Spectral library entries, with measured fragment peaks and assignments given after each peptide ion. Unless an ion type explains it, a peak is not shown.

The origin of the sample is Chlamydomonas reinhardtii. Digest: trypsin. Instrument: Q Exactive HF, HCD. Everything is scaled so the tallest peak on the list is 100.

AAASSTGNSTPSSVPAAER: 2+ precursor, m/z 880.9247
- (913.471 | 100) y9
- (543.286 | 86) y5
- (1101.551 | 16) y11
- (369.176 | 15) internal PAAE
- (1272.617 | 15) y13
- (1014.520 | 14) y10
- (175.118 | 12) y1
- (1215.597 | 11) y12
- (642.354 | 7) y6
- (1373.655 | 5) y14
- (526.257 | 5) y5-NH3
- (360.149 | 4) internal STGN
- (1255.583 | 3) y13-NH3
- (304.161 | 3) y2
- (1198.551 | 3) y12-NH3
- (259.105 | 3) internal GNS
Estimated probability: 99%

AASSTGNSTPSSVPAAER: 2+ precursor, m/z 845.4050
- (913.472 | 100) y9
- (543.288 | 73) y5
- (1014.516 | 17) y10
- (1101.548 | 16) y11
- (175.118 | 13) y1
- (1272.616 | 11) y13
- (526.262 | 6) y5-NH3
- (360.153 | 5) internal STGN
- (1215.601 | 5) y12
- (304.162 | 5) y2
- (642.362 | 5) y6
- (729.395 | 5) y7
- (1255.597 | 5) y13-NH3
- (273.119 | 4) internal TGN
- (896.461 | 4) y9-NH3
- (1198.585 | 3) y12-NH3
- (1084.538 | 3) y11-NH3
- (171.076 | 3) internal ST-H2O
- (816.411 | 3) y8
- (446.236 | 3) y4
- (189.086 | 3) internal ST
- (722.328 | 3) y15-NH3(2+)
- (375.199 | 2) y3
- (658.277 | 2) b8-H2O
- (1373.639 | 2) y14
Estimated probability: 99%